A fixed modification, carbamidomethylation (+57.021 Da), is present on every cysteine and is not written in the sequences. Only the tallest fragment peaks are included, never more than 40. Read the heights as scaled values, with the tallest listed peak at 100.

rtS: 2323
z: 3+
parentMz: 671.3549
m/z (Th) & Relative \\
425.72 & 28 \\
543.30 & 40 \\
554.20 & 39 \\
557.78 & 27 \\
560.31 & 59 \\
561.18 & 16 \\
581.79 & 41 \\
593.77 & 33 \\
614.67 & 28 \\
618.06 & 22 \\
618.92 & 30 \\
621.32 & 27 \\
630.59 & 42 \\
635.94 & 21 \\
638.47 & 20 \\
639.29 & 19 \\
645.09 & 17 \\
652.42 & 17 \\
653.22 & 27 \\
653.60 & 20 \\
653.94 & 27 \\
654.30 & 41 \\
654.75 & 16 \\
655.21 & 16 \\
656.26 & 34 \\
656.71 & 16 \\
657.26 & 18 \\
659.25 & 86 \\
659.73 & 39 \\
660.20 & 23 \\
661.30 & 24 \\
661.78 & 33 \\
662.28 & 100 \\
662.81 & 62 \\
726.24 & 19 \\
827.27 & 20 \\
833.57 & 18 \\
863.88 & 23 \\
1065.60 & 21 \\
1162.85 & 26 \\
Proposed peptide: VENKANPPPPTTVDYITR, 60%
Peak labels:
425.72  b_8²⁺
581.79  y_10²⁺
630.59  y_11²⁺
638.47  y_17³⁺ or b_6-H2O
656.26  b_6
1065.60  y_9

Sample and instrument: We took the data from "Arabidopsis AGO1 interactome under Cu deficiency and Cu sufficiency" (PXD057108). Sampled organism(s): Arabidopsis thaliana. Conditions of this sample: strain: Col-0; material: seedlings; time: 12 days growth; extract: Strep-Tactin affinity purification of TST-AGO1 complexes. Digest: trypsin. The mass spectrometer used was Orbitrap Fusion, with CID as the fragmentation method. Fragment m/z values are accurate only to about 0.5.